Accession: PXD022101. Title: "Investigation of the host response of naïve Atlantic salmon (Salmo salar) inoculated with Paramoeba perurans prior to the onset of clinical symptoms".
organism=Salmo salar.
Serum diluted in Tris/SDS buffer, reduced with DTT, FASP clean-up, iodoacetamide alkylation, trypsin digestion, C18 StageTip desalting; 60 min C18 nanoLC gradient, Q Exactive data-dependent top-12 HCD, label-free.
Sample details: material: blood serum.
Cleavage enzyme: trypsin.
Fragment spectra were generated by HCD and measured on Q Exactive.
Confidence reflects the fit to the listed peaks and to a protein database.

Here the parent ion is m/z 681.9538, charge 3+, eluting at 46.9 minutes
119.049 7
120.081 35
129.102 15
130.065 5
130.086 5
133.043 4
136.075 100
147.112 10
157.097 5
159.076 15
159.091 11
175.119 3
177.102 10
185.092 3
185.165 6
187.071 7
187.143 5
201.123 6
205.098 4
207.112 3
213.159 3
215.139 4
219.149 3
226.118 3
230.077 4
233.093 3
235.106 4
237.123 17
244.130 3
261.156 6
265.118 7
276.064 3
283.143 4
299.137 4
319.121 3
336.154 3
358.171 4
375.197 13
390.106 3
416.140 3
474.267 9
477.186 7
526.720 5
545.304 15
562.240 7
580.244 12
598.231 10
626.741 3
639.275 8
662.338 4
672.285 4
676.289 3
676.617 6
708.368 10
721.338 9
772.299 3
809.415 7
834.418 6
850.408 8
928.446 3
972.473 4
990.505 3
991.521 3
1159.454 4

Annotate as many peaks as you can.
136.075 = imm. Y, 120.081 = imm. F, 237.123 = int. YT-CO, 545.304 = y5, 129.102 = y1-H2O, 159.076 = a2, 375.197 = y3, 159.091 = imm. W, 147.112 = y1, 708.368 = y6, 474.267 = y4, 809.415 = y7, 187.071 = b2, 265.118 = int. YT, 261.156 = y2, 130.086 = y1-NH3, 358.171 = y3-NH3, 972.473 = y8, 133.043 = imm. C(cam), 230.077 = int. ND, 235.106 = int. YA, 276.064 = int. DC[+57.0215], 390.106 = int. NDC[+57.0215], 336.154 = int. TYA, 244.130 = y2-NH3, 207.112 = int. YA-CO, 416.140 = b4

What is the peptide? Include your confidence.
DANDC[+57.0215]WFYYTYAVNNK (0.99)

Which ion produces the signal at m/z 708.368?
The signal at m/z 708.368 corresponds to y6, namely the last 6 residues (YAVNNK), charge 1+.

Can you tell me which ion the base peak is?
The ion observed at m/z 136.075 is imm. Y. It represents the immonium ion of tyrosine.